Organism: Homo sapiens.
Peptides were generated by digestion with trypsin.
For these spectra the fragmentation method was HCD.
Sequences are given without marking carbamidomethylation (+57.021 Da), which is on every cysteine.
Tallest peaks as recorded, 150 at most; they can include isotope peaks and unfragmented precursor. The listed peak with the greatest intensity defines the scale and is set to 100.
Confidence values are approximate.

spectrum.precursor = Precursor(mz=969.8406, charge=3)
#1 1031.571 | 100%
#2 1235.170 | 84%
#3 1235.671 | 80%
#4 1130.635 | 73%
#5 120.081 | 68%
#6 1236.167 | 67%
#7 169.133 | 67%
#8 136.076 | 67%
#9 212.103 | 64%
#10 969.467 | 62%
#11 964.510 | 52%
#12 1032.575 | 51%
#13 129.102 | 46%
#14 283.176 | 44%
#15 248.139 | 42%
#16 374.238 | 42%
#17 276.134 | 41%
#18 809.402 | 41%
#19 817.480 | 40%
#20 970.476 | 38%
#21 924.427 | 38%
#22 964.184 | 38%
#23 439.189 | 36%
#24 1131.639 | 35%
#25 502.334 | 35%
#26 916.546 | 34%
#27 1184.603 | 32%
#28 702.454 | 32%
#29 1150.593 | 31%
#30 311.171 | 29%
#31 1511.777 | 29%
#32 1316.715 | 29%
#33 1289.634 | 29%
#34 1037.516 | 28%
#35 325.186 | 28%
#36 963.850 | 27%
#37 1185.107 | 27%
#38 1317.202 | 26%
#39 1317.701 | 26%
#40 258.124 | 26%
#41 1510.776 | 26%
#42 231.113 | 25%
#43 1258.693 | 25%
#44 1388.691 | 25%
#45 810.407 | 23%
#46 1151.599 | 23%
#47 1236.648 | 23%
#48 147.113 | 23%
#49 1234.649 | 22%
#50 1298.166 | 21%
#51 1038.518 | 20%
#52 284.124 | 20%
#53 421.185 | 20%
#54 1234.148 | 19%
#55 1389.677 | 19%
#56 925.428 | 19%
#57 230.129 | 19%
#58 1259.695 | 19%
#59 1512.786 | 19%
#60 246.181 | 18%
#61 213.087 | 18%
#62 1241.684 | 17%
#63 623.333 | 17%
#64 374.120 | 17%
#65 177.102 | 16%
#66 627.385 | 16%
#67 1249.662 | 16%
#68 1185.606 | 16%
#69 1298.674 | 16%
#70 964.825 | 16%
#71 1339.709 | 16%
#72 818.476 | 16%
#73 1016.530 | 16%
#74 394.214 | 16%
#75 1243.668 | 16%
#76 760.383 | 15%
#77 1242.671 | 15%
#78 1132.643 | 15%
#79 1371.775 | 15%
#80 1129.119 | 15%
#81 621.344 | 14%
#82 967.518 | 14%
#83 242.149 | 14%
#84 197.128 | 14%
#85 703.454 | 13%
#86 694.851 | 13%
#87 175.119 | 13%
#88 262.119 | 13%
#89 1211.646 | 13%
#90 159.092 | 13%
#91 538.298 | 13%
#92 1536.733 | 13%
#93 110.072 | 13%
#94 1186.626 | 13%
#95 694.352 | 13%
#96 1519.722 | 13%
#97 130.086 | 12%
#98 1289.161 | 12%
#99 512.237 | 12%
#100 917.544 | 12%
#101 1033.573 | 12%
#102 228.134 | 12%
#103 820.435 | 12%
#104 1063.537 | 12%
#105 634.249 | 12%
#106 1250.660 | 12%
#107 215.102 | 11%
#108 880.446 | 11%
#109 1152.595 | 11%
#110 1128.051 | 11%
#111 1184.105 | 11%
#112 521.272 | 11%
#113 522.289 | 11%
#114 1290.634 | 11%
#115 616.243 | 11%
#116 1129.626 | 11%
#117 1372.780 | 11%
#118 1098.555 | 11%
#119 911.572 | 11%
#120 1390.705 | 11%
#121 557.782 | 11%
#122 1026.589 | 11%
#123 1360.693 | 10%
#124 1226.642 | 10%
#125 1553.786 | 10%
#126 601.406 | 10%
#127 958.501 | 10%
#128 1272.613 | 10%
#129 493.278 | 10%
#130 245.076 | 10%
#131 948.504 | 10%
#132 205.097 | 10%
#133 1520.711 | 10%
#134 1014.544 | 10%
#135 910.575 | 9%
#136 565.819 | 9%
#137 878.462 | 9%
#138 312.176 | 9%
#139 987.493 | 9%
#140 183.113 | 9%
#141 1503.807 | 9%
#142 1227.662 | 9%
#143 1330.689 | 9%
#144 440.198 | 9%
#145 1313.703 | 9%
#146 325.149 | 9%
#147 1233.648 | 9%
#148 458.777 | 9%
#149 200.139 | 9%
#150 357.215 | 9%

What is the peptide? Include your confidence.
1. QFYPDLIREGSVMLQVDVDTVKGGLK (90%)

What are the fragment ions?
120.081 -> imm F | 129.102 -> y1-H2O | 130.086 -> y1-NH3 | 136.076 -> imm Y | 147.113 -> y1 | 200.139 -> int QV-CO | 213.087 -> int PD | 215.102 -> int VD | 228.134 -> int QV | 242.149 -> int LQ | 248.139 -> a2 | 258.124 -> b2-H2O | 276.134 -> b2 | 357.215 -> y4-NH3 | 374.238 -> y4 | 421.185 -> b3-H2O | 439.189 -> b3 | 458.777 -> y9^2+ | 502.334 -> y5 | 565.819 -> y11^2+ | 601.406 -> y6 | 621.344 -> y12-NH3^2+ | 634.249 -> b5-NH3 | 694.352 -> b12-H2O^2+ | 694.851 -> b12-NH3^2+ | 702.454 -> y7 | 703.454 -> y7 iso1 | 817.480 -> y8 | 880.446 -> b15-H2O^2+ | 916.546 -> y9 | 917.544 -> y9 iso1 | 963.850 -> precursor-H2O^3+ | 964.184 -> precursor-H2O^3+ iso1 | 964.510 -> precursor-H2O^3+ iso2 | 987.493 -> b17-H2O^2+ | 1014.544 -> y10-NH3 | 1016.530 -> b8-NH3 | 1031.571 -> y10 | 1032.575 -> y10 iso1 | 1033.573 -> y10 iso2 | 1037.516 -> b18-NH3^2+ | 1129.119 -> y21^2+ | 1129.626 -> y21^2+ iso1 | 1130.635 -> y11 | 1131.639 -> y11 iso1 | 1132.643 -> y11 iso2 | 1186.626 -> y22^2+ | 1226.642 -> y23-NH3^2+ | 1235.170 -> y23^2+ | 1235.671 -> y23^2+ iso1 | 1236.167 -> y23^2+ iso2 | 1241.684 -> y12-NH3 | 1258.693 -> y12 | 1259.695 -> y12 iso1 | 1289.634 -> b11-NH3 | 1290.634 -> b11-NH3 iso1 | 1316.715 -> y24^2+ | 1371.775 -> y13 | 1372.780 -> y13 iso1 | 1388.691 -> b12-NH3 | 1519.722 -> b13-NH3 | 1536.733 -> b13

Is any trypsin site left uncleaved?
Yes: after R8 and K22 (2 in all).

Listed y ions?
y1, y4, y5, y6, y7, y8, y9, y10, y11, y12, y13, y21, y22, y23 and y24.

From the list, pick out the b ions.
b2, b3 and b13.

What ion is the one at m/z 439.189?
The peak at m/z 439.189 is the ion b3, which here means the first 3 residues (QFY), charge 1+.